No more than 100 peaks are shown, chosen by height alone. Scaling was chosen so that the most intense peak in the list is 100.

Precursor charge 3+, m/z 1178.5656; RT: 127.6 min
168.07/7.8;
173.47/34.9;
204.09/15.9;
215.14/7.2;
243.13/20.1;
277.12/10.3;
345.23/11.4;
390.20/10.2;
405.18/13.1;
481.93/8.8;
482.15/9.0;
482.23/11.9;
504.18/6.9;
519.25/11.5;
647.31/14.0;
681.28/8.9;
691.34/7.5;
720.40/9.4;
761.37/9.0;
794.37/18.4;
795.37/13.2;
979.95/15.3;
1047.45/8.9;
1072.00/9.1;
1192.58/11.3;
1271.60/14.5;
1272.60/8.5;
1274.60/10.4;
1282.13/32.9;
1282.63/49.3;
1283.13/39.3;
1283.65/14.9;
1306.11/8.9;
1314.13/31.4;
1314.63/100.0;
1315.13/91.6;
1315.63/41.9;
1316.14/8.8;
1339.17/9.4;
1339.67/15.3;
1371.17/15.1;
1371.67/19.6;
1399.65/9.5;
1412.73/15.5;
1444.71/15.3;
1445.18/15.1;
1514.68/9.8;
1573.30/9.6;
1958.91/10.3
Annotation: 215.14: a2, 243.13: b2, 345.23: y3, 390.20: b3, 405.18: internal FEQ, 519.25: b4, 647.31: b5, 720.40: y6, 794.37: b6, 795.37: b6 isotope, 1271.60: y11, 1272.60: y11 isotope, 1282.13: y23-CH4SO++, 1282.63: y23-CH4SO++ isotope, 1283.13: y23-CH4SO++ 2nd isotope, 1283.65: y23-CH4SO++ 3rd isotope, 1314.13: y23++, 1399.65: y12, 1514.68: y13
Proposed sequence: IEFEQFLPM[Oxidation]LQAISNNKDQGSYEDFVEGLR
Posterior probability: 0.90
Other possibilities: nothing close
Modifications: oxidation on M9
Formula: C157H237N39O52S
Precursor error: -2.0 ppm
Backbone bonds with an ion: 11 of 29
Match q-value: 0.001
Precursor neutral mass: 3532.675 Da
Residues whose order the peaks leave open: I1-E2, P8-K17, G20-D24, F25-E27, G28-R30

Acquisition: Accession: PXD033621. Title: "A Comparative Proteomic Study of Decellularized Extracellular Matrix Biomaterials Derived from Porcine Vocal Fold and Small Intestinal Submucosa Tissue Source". Source organism: Sus scrofa. Conditions of this sample: material: vocal fold; treatment: decellularized. Digestion of the proteins employed trypsin. Data were collected on Orbitrap Fusion.